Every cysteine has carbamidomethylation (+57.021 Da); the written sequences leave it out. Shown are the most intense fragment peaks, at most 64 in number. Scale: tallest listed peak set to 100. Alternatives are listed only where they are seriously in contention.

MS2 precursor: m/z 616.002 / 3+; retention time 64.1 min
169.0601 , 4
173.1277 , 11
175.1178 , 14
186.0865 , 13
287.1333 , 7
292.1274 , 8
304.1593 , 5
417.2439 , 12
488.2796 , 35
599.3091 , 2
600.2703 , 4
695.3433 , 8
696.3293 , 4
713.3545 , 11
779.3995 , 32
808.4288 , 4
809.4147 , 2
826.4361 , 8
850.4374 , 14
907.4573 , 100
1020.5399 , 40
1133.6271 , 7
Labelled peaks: b2-NH3 (169.0601), y1 (175.1178), b2 (186.0865), b3 (287.1333), int YQ (292.1274), y2 (304.1593), y3 (417.2439), y4 (488.2796), y5-NH3 (599.3091), b6 (600.2703), b7-H2O (695.3433), b7-NH3 (696.3293), b7 (713.3545), y6 (779.3995), b8-H2O (808.4288), b8-NH3 (809.4147), b8 (826.4361), y7 (850.4374), y8 (907.4573), y9 (1020.5399), y10 (1133.6271)
Putative IDs:
  GQTGQQLLIGAYQALER | 99%
Mods: none
Explained intensity: 97%
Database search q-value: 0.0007

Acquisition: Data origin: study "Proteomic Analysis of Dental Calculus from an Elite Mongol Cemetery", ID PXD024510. Shotgun palaeoproteomics of ancient human dental calculus from Mongol-era elite individuals in permafrost burials was used to detect dietary proteins, especially milk proteins from yak, horse, cattle and sheep/goat. Calculus from 11 adult individuals was analysed, one run per individual, with no experimental groups. Experimental condition: organism: Homo sapiens; material: dental calculus (archaeological); extract: SP3 protein extraction, trypsin digest. Cleaved with trypsin.